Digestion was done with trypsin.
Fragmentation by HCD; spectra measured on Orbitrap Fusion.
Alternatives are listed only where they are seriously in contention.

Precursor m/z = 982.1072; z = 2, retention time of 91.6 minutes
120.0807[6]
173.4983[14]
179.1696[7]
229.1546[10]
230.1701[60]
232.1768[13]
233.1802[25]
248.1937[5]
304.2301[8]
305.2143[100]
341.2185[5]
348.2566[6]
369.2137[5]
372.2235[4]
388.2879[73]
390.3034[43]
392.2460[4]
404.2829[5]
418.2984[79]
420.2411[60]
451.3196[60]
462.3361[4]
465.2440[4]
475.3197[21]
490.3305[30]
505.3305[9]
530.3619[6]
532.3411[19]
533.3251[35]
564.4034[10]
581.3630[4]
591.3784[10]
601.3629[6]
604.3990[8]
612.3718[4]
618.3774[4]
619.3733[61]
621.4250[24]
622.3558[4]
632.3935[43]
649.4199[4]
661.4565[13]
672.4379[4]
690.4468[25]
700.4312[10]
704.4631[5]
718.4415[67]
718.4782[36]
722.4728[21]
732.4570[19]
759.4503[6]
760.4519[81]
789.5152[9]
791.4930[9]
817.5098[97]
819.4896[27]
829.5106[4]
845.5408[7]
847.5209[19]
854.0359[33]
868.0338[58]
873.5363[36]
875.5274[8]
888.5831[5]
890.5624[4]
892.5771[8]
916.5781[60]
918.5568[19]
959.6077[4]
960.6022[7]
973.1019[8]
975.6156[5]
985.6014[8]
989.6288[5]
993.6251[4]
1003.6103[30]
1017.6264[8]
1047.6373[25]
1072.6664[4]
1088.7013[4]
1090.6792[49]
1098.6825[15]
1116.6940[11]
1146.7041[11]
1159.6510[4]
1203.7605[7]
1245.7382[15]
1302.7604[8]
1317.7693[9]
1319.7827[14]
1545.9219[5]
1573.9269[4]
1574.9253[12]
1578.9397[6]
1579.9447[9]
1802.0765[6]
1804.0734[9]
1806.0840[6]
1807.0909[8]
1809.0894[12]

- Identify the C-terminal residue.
  That is leucine or isoleucine (L/I).

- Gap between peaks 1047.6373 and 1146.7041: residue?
  The spacing of 99.0668 matches valine (V), whose residue mass is 99.0684.

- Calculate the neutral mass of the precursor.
  Result 1962.200 Da; calc: (m/z − 1.00728) × 2.

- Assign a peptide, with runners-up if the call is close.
    (+304.21)-LGGSVVVSLEGK(+304.21)PL: confident

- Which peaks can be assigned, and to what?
  229.1546 y2, 661.4565 y3, 718.4782 y4, 847.5209 y5, 960.6022 y6, 1047.6373 y7, 1146.7041 y8, 1545.9219 y13, 418.2984 b1, 475.3197 b2, 532.3411 b3, 619.3733 b4, 718.4415 b5, 817.5098 b6, 916.5781 b7, 1003.6103 b8, 1116.6940 b9, 1245.7382 b10, 1302.7604 b11, 868.0338 b12²⁺, 829.5106 y5-H2O, 601.3629 b4-H2O, 700.4312 b5-H2O, 985.6014 b8-H2O, 1098.6825 b9-H2O, 390.3034 a1, 591.3784 a4, 690.4468 a5, 789.5152 a6, 888.5831 a7, 975.6156 a8, 1088.7013 a9, 973.1019 precursor-H2O²⁺, 732.4570 int(LEGK(+304.21)), 305.2143 tag ion